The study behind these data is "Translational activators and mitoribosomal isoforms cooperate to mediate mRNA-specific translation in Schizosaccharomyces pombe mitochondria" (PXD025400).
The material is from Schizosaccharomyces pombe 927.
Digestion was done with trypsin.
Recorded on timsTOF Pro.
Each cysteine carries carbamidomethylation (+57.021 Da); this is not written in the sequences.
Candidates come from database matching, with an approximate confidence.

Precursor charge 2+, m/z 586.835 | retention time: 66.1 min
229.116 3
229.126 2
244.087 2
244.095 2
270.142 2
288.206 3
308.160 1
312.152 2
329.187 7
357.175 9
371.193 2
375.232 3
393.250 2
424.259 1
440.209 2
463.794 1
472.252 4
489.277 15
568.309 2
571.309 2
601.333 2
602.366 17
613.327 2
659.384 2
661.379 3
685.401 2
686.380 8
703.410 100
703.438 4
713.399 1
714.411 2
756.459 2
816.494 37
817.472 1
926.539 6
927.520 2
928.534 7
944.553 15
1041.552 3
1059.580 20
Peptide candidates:
1. LDQITLNSLR (confidence 0.99)
Formula: C50H89N15O17
Matched intensity: 82%
Bond coverage: 8 of 9
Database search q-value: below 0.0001
From protein: Iron-sulfur clusters transporter atm1, mitochondrial (atm1, O14286)
Position in protein: 507-516
Taxon: Schizosaccharomyces pombe
Order not fixed by the main ion series: L9-R10
Explained peaks:
229.116 3 b2
229.126 2 unknown
244.087 2 unknown
244.095 2 internal DQ
270.142 2 unknown
288.206 3 y2
308.160 1 unknown
312.152 2 unknown
329.187 7 unknown
357.175 9 b3
371.193 2 unknown
375.232 3 y3
393.250 2 unknown
424.259 1 unknown
440.209 2 unknown
463.794 1 unknown
472.252 4 y4-NH3
489.277 15 y4
568.309 2 unknown
571.309 2 b5
601.333 2 unknown
602.366 17 y5
613.327 2 unknown
659.384 2 unknown
661.379 3 unknown
685.401 2 y6-H2O
686.380 8 y6-NH3
703.410 100 y6
703.438 4 unknown
713.399 1 unknown
714.411 2 unknown
756.459 2 unknown
816.494 37 y7
817.472 1 unknown
926.539 6 y8-H2O
927.520 2 y8-NH3
928.534 7 unknown
944.553 15 y8
1041.552 3 unknown
1059.580 20 y9